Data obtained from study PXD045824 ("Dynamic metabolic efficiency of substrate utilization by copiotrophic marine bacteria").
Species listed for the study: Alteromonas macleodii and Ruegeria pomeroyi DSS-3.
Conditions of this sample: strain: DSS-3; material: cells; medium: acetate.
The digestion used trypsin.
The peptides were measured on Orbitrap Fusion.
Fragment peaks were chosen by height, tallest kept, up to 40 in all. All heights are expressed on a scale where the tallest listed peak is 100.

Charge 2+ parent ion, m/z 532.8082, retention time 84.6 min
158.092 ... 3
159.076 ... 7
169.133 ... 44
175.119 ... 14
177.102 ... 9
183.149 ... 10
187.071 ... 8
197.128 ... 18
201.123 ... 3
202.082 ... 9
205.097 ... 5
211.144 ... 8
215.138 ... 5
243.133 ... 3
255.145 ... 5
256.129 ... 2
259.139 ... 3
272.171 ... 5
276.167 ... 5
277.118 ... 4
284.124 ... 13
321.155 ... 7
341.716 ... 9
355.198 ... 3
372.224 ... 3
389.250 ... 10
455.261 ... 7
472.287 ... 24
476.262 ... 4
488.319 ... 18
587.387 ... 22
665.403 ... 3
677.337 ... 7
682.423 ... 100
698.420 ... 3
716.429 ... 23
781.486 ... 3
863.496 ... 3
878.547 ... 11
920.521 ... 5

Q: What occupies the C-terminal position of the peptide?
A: Residue: arginine (R).

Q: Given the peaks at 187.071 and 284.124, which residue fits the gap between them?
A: Taking the difference yields 97.053, in agreement with proline (P), residue mass 97.053.

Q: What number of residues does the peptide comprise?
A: Number of residues: 10.

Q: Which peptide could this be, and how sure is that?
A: GEPVPLPSLR
How sure: almost certain
Competing matches: nothing close

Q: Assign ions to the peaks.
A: 682.423 y(6), 169.133 internal PV-CO, 472.287 y(4), 197.128 internal PV, 175.119 y(1), 284.124 b(3), 878.547 y(8), 183.149 internal PL-CO, 341.716 y(6)++, 187.071 b(2), 211.144 internal PL, 159.076 a(2), 455.261 y(4)-NH3, 781.486 y(7), 201.123 internal SL, 158.092 y(1)-NH3, 665.403 y(6)-NH3, 256.129 a(3)

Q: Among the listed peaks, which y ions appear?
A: y1, y4, y6, y7 and y8.

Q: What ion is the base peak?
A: The peak at m/z 682.423 belongs to y(6), i.e. the last 6 residues (PLPSLR), charge 1+.